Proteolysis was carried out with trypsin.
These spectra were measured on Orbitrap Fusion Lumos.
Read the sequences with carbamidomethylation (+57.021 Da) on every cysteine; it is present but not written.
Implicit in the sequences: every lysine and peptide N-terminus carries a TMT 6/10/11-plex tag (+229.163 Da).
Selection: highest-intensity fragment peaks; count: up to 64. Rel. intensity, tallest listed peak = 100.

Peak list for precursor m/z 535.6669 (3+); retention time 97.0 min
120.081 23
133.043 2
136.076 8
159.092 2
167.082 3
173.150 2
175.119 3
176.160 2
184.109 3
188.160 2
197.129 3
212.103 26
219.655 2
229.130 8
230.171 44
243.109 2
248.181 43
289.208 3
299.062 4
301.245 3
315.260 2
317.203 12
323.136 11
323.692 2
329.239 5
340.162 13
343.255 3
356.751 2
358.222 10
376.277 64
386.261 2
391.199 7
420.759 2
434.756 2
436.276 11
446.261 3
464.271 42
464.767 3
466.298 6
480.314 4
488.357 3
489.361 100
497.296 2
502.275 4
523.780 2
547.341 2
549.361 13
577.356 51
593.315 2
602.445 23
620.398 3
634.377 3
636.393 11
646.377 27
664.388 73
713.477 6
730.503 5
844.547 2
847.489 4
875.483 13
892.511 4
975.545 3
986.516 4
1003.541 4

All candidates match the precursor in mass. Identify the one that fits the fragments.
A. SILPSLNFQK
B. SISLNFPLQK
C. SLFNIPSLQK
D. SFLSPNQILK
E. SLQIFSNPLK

SFLSPNQILK, labeled D.

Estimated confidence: firm
Peak annotations:
* 376.28 = y1 +K
* 489.36 = y2 +L
* 602.45 = y3 +I
* 730.50 = y4 +Q
* 844.55 = y5 +N
* 317.20 = b1 +S
* 464.27 = b2 +F
* 577.36 = b3 +L
* 664.39 = b4 +S
* 875.48 = b6 +PN
* 1003.54 = b7 +Q
* 713.48 = y4-17
* 446.26 = b2-18
* 646.38 = b4-18
* 986.52 = b7-17
* 289.21 = a1
* 436.28 = a2
* 549.36 = a3
* 636.39 = a4
* 847.49 = a6
* 975.55 = a7
* 184.11 = int(PN-28)
* 212.10 = int(PN)
* 243.11 = int(NQ)
* 340.16 = int(PNQ)
* 120.08 = imm F
* 230.17 = intact tag